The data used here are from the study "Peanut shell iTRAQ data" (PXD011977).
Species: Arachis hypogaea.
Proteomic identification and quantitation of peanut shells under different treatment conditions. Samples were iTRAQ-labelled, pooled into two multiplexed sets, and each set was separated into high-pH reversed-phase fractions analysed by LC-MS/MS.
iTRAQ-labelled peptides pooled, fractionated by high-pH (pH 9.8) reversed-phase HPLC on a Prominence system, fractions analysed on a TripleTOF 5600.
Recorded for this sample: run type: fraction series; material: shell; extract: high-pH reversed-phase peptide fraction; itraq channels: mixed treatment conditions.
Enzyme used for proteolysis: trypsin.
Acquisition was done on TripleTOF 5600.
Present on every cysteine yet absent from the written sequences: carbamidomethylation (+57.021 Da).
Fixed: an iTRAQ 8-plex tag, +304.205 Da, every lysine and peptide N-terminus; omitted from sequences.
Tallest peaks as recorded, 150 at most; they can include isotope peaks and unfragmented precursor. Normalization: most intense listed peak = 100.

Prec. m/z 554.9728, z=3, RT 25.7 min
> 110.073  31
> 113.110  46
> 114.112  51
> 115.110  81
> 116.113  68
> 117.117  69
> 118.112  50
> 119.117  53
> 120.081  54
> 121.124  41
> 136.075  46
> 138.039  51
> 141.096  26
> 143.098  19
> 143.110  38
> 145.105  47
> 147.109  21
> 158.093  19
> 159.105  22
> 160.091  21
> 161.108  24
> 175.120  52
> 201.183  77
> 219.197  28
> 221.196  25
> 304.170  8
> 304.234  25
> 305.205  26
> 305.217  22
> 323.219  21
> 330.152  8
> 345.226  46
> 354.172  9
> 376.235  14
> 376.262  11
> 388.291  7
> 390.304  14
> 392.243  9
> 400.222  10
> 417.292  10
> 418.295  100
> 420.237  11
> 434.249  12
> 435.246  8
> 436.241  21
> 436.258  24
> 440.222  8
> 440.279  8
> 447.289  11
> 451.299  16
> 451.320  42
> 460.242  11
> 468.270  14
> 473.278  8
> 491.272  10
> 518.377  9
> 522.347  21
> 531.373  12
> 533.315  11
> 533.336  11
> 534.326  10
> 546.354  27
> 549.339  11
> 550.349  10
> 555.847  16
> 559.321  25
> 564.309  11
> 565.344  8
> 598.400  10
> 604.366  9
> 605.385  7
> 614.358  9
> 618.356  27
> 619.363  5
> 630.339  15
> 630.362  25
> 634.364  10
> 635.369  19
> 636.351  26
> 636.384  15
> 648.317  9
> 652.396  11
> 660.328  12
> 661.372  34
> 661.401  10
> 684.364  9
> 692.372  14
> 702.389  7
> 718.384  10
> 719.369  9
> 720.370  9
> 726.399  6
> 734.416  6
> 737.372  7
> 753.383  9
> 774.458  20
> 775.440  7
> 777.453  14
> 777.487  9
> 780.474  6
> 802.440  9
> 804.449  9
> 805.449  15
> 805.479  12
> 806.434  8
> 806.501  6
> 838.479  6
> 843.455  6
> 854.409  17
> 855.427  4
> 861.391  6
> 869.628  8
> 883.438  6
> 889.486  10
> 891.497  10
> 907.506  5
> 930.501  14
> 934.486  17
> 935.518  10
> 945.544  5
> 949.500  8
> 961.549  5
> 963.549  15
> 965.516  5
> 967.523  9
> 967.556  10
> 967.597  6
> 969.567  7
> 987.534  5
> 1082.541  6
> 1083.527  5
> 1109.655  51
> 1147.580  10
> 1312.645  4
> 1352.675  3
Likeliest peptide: MISPSNVAVDIGR (99%)
Mods: only the fixed ones
Elemental formula: C64[13C]7H123N20[15N]O22S
Monoisotopic mass: 1661.9077 Da
Precursor error: -6.7 ppm
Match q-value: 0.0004
Fragment annotation: 175.120 is y1 | 345.226 is y3 | 460.242 is y4 | 559.321 is y5 | 630.362 is y6 | 843.455 is y8 | 930.501 is y9 | 436.258 is b1 | 549.339 is b2 | 934.486 is b6 | 158.093 is y1-NH3 | 618.356 is b3-H2O | 802.440 is b5-H2O | 113.110 is tag reporter | 114.112 is tag reporter | 115.110 is tag reporter | 116.113 is tag reporter | 117.117 is tag reporter | 118.112 is tag reporter | 119.117 is tag reporter | 619.363 is b3-H2O isotope